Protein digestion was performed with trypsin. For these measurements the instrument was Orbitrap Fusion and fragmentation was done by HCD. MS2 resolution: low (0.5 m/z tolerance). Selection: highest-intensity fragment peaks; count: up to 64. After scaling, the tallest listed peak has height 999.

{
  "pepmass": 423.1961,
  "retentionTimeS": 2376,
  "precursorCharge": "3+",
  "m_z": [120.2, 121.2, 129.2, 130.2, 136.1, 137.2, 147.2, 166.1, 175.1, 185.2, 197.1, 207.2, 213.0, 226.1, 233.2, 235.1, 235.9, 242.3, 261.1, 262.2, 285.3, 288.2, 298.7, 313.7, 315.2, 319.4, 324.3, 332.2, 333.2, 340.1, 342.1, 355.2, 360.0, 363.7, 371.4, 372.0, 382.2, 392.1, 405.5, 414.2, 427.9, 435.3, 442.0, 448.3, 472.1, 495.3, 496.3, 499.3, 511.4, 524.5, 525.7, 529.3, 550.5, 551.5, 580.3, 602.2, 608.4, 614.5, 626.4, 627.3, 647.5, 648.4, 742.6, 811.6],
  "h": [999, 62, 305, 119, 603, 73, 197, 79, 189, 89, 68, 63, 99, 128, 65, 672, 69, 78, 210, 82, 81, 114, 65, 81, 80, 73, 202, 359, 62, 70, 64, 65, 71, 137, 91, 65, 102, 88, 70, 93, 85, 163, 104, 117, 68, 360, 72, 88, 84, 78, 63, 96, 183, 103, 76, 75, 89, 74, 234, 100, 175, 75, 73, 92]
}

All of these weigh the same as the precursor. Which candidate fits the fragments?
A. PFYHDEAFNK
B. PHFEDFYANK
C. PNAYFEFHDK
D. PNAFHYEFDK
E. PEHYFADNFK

Result: B, PHFEDFYANK.

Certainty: high, 99%
Peak assignments:
y1	147.2
y2	261.1
y3	332.2
y4	495.3
b2	235.1
b3	382.2
b4	511.4
b5	626.4
b5^2	313.7
y1-H2O	129.2
a2	207.2
immonium F	120.2
immonium Y	136.1
y4 13C	496.3
b5 13C	627.3